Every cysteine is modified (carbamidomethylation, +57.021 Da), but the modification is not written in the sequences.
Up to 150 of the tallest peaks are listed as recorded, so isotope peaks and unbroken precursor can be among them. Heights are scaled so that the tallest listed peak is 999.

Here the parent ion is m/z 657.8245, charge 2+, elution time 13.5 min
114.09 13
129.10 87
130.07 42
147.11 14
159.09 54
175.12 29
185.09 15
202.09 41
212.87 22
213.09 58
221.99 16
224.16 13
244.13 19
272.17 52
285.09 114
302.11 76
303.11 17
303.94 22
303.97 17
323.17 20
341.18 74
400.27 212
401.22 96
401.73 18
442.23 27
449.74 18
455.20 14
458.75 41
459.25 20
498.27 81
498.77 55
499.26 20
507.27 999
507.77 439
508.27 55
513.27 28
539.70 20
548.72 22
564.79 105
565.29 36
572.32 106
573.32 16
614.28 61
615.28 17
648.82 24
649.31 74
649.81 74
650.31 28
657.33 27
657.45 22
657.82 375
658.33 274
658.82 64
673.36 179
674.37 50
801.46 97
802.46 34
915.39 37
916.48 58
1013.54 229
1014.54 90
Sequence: WDPDKTGDKPR (near certain)
Modified residues: none
Precursor error: -1.5 ppm
Share of listed intensity explained: 85%
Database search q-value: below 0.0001
Order not shown by the fragments: G7-D8
Peak labels:
  507.27 y9²⁺
  507.77 y9²⁺+i
  657.82 precursor²⁺
  658.33 precursor²⁺+i
  1013.54 y9
  400.27 y3
  673.36 y6
  572.32 y5
  564.79 y10²⁺
  801.46 y7
  1014.54 y9+i
  498.27 y4-NH3
  302.11 b2
  341.18 internal PDK
  649.81 precursor-NH3²⁺+i
  649.31 precursor-NH3²⁺
  658.82 precursor²⁺+2i
  614.28 internal PDKTGD
  916.48 y8
  213.09 internal DP
  508.27 y9²⁺+2i
  159.09 imm W
  272.17 y2
  674.37 y6+i
  458.75 y8²⁺
  915.39 b8
  565.29 y10²⁺+i
  802.46 y7+i
  175.12 y1
  650.31 precursor-NH3²⁺+2i
  442.23 internal PDKT
  648.82 precursor-H2O²⁺
  459.25 y8²⁺+i
  244.13 internal DK
  449.74 y8-H2O²⁺
  615.28 internal PDKTGD+i
  573.32 y5+i
  185.09 internal DP-CO

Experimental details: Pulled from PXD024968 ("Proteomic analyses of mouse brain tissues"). This sample is of Mus musculus origin. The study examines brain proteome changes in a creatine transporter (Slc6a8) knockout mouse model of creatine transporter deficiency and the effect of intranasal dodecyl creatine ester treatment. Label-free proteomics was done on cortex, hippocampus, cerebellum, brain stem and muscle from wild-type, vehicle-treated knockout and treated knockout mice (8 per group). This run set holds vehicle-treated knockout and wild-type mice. The proteins had been digested by trypsin. Spectra were recorded on Q Exactive HF using HCD fragmentation.